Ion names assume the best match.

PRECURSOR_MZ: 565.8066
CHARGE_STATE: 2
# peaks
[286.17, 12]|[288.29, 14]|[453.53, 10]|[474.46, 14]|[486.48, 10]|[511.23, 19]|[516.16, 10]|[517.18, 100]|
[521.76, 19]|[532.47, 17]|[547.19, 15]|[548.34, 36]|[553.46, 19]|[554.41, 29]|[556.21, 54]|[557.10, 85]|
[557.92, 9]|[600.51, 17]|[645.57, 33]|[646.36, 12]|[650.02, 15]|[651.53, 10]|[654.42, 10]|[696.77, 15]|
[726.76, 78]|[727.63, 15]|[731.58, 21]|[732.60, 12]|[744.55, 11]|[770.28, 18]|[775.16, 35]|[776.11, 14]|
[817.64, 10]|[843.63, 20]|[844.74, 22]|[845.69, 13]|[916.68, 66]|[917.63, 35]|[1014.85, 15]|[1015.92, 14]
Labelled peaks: 288.29 y2+; 486.48 b5+; 532.47 y4+; 557.10 precursor-H2O++; 645.57 y5+; 744.55 y6+; 843.63 b8+; 916.68 y8+; 917.63 y8+ isotope
ID: LTGDVLEDLR
Reliability: 0.99
Lower-ranked matches: none in contention
PTMs: none; Molecular formula: C48H83N13O18; Precursor mass error: +0.7 ppm; Intensity explained: 30%; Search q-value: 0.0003; Stretches of unproven order: L1-T2, G3-D4, E7-D8, L9-R10

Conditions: The sample originates from Selaginella moellendorffii. Recorded for this sample: run type: fraction series; material: green tissue; extract: native protein extract, size exclusion chromatography; fraction: SEC fraction 06. Protease for the digest: trypsin. Spectra were acquired on Orbitrap Fusion Lumos. Expect fragment mass errors of up to 0.5 m/z.